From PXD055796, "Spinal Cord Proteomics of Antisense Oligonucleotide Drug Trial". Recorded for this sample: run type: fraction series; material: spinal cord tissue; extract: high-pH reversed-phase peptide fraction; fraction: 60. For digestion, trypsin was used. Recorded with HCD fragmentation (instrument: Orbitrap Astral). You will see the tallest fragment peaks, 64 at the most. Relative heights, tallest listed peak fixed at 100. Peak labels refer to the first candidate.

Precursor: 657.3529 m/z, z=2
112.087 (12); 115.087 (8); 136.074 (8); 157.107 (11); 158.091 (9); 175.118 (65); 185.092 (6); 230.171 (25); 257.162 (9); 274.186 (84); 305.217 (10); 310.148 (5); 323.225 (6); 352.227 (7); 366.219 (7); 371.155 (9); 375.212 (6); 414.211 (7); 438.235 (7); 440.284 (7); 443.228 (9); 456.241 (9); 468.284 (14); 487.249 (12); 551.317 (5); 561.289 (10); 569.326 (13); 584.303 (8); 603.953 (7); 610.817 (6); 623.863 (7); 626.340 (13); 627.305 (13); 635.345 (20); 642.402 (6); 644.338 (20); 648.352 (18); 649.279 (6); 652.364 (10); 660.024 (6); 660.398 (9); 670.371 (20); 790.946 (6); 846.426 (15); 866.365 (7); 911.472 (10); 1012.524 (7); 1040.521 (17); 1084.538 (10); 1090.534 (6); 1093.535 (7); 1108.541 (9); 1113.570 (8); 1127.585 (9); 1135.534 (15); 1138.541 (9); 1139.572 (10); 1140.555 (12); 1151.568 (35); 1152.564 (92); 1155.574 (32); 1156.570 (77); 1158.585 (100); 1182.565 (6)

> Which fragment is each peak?
112.09 immonium R-NH3, 136.07 immonium Y, 157.11 y1-H2O, 158.09 y1-NH3, 175.12 y1, 257.16 y2-NH3, 274.19 y2, 371.16 int. PSGE, 440.28 a1, 443.23 y4-NH3, 468.28 b1, 551.32 b2-H2O, 569.33 b2, 627.31 y6-NH3, 644.34 y6, 648.35 precursor-H2O++, 652.36 b3-H2O, 670.37 b3, 846.43 y8, 911.47 b6, 1012.52 a7, 1040.52 b7, 1139.57 b8

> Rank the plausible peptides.
1. (tmtpro)-YTTPSGEVR, probability 0.99

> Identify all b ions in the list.
b1, b2, b3, b6, b7 and b8.

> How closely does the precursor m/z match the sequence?
That is an error of -2.7 ppm, since the calculated m/z is 657.3547.

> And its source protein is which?
Puromycin-sensitive aminopeptidase-like protein (NPEPPSL1, A6NEC2), residues 164 to 172; the same sequence is also encoded elsewhere (other genes: 1).

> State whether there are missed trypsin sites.
Missed cleavages: none.